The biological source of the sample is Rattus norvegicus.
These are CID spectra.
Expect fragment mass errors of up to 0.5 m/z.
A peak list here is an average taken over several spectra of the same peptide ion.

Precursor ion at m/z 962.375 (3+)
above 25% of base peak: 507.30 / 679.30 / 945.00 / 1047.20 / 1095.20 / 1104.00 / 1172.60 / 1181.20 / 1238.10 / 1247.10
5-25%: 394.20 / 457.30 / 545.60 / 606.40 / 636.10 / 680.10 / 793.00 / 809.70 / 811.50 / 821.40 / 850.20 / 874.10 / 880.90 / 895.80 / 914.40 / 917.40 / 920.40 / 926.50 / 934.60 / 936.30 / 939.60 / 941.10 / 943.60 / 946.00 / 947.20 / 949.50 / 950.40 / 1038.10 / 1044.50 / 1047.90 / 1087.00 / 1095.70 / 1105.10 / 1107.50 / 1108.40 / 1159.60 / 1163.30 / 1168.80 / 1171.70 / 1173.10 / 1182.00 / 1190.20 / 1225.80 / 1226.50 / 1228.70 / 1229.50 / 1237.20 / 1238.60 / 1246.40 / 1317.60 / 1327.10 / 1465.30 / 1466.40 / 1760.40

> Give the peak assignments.
y(16)-H2O++ 945.00; y(4) 507.30; y(19)++ 1104.00; y(12)++ or b(5) 679.30; y(18)++ 1047.20; y(3) 394.20; y(18)-H2O++ 1038.10; y(10) 1107.50; y(20)++ 1168.80; b(21)++ 1246.40; y(7) 821.40; y(10) iso1 1108.40; b(20)++ 1190.20; y(21)++ 1225.80; y(15)++ 874.10; y(11)++ 636.10; b(14)-H2O++ 880.90; b(7) 850.20; y(20)-H2O++ 1159.60; b(22)-H2O++ 1317.60; y(8) 949.50; y(5) 606.40

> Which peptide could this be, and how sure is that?
C(+39.99)YENENGEC(+57.02)QC(+57.02)TSYGTQNTVIC(+57.02)SK 0.99

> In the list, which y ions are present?
y3, y4, y5, y7, y8, y10, y11, y15, y18, y19, y20 and y21.

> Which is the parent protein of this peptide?
Epithelial cell adhesion molecule (Epcam, O55159), residues 38 to 61.

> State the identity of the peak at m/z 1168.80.
m/z 1168.80 is y(20)++: the last 20 residues (ENGECQCTSYGTQNTVICSK), charge 2+.